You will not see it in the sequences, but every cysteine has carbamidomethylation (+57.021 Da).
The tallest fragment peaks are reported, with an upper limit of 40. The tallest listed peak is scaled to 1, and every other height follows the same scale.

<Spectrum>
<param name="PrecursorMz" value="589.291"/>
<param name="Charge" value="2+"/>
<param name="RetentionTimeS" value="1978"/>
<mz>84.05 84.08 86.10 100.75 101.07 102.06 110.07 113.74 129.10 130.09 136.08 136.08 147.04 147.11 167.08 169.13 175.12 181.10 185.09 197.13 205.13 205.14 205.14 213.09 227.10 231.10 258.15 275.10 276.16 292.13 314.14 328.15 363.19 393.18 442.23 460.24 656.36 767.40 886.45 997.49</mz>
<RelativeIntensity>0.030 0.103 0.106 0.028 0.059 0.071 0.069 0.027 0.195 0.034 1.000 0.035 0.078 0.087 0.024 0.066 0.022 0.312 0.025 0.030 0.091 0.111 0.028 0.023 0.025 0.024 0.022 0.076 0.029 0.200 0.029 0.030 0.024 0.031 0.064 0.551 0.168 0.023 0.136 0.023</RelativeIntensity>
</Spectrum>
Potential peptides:
1) YQTEPVPSEK	99%
Calculated monoisotopic mass: 1176.5663 Da; Share of listed intensity explained: 78%; Measured neutral mass: 1176.567 Da; Residues the ladder does not order: Y1-Q2, P5-V6
Matched peaks:
84.05 → immonium E-18
84.08 → immonium K-17
101.07 → immonium Q
102.06 → immonium E
129.10 → y1-18
130.09 → y1-17
136.08 → immonium Y
147.11 → y1
167.08 → int PS-18
169.13 → int PV-28
185.09 → int PS
197.13 → int PV
213.09 → int TE-18
227.10 → int EP
231.10 → int TE
258.15 → y2-18
275.10 → b2-17
276.16 → y2
292.13 → b2
314.14 → int PSE
328.15 → int TEP
363.19 → y3
393.18 → b3
442.23 → y4-18
460.24 → y4
656.36 → y6
767.40 → y7-18
886.45 → y8
997.49 → y9-17

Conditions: Protease: trypsin. Analysis was carried out on Q Exactive.